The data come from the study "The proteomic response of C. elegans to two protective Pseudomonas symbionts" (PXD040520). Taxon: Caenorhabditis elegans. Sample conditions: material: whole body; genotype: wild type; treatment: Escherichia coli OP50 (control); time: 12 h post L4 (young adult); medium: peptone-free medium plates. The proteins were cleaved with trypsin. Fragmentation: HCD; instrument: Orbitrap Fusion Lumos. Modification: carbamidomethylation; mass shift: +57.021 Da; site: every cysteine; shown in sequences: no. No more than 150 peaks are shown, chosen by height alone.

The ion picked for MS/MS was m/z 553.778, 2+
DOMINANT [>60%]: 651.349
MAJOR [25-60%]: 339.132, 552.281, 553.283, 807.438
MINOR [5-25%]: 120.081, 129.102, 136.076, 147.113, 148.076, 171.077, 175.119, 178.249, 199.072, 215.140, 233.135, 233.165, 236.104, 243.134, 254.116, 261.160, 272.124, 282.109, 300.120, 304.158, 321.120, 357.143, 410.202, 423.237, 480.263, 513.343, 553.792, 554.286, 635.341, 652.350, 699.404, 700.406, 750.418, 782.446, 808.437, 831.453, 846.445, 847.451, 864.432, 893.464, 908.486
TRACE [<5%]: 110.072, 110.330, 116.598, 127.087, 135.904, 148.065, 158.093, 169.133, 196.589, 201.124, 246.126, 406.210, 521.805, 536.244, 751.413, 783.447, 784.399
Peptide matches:
1. (+26.02)-DGTGVVEFTR [90%]
Modifications: an acetaldehyde adduct on the N-terminus | Calculated monoisotopic mass: 1105.5404 Da | Matched intensity: 51% | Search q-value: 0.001 | Taxon: Caenorhabditis elegans | Observed mass: 1105.541 Da
Assigned peaks:
imm. F	120.08
y1-17	158.09
a2	171.08
y1	175.12
b2	199.07
a3	272.12
b3-18	282.11
b3	300.12
b4-18	339.13
b4	357.14
y3-17	406.21
y3	423.24
y5	651.35
y5 iso1	652.35
y6	750.42
y7	807.44
y7 iso1	808.44
y8	908.49